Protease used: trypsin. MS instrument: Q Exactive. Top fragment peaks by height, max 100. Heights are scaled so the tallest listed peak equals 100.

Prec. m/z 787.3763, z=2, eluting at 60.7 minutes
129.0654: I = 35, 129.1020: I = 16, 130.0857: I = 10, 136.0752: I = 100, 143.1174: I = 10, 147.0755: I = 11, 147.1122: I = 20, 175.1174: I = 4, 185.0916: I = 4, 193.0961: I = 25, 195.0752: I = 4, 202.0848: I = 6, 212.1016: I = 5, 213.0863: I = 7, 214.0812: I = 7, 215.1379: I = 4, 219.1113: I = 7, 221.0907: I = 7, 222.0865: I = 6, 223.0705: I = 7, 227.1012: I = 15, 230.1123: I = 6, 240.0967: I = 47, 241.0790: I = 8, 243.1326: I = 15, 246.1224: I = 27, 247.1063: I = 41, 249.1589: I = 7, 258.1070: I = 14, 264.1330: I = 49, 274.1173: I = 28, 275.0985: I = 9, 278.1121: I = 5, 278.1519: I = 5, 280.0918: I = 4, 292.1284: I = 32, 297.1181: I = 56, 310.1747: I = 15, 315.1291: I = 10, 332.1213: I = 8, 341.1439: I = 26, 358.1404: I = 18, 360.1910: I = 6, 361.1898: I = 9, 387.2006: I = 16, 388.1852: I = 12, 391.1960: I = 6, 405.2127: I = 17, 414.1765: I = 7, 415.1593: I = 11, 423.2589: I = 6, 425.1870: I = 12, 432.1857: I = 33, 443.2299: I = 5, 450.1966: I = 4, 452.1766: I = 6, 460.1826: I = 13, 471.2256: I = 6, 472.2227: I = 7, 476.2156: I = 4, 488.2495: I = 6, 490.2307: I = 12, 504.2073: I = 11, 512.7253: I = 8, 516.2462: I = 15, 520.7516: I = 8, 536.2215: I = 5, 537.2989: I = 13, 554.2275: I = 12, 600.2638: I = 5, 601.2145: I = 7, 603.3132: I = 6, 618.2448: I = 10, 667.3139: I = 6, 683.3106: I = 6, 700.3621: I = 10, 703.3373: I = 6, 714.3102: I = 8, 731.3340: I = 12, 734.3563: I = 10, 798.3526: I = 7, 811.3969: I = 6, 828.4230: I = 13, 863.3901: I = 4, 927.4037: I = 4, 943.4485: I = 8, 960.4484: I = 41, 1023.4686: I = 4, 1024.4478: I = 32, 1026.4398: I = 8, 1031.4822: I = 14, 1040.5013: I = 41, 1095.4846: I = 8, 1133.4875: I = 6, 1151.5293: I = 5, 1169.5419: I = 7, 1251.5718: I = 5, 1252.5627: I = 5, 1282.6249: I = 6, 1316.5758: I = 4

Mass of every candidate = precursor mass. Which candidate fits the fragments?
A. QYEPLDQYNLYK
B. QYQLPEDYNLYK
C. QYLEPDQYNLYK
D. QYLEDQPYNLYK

C.

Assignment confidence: very strong, 99%
Fragment annotation: 147.1122 [y1 +K], 310.1747 [y2 +Y], 423.2589 [y3 +L], 537.2989 [y4 +N], 700.3621 [y5 +Y], 828.4230 [y6 +Q], 943.4485 [y7 +D], 472.2227 [y7(2+)], 1040.5013 [y8 +P], 520.7516 [y8(2+)], 1169.5419 [y9 +E], 1282.6249 [y10 +L], 292.1284 [b2 +QY], 405.2127 [b3 +L], 129.1020 [y1-H2O], 130.0857 [y1-NH3], 811.3969 [y6-NH3], 1023.4686 [y8-NH3], 1151.5293 [y9-H2O], 274.1173 [b2-H2O], 275.0985 [b2-NH3], 387.2006 [b3-H2O], 388.1852 [b3-NH3], 516.2462 [b4-H2O], 1133.4875 [b9-H2O], 264.1330 [a2], 341.1439 [internal PDQ], 391.1960 [internal YNL], 504.2073 [internal PDQY], 618.2448 [internal PDQYN], 731.3340 [internal PDQYNL], 136.0752 [imm(Y)]
Another precursor seems to contribute: EQGYAPEMIEM[Oxidation]MK/2 at m/z 786.84, with 258.1070 [b2], 278.1519 [y2], 315.1291 [b3], 425.1870 [y3], 554.2275 [y4], 667.3139 [y5], 798.3526 [y6], 1024.4478 [y8], 1095.4846 [y9]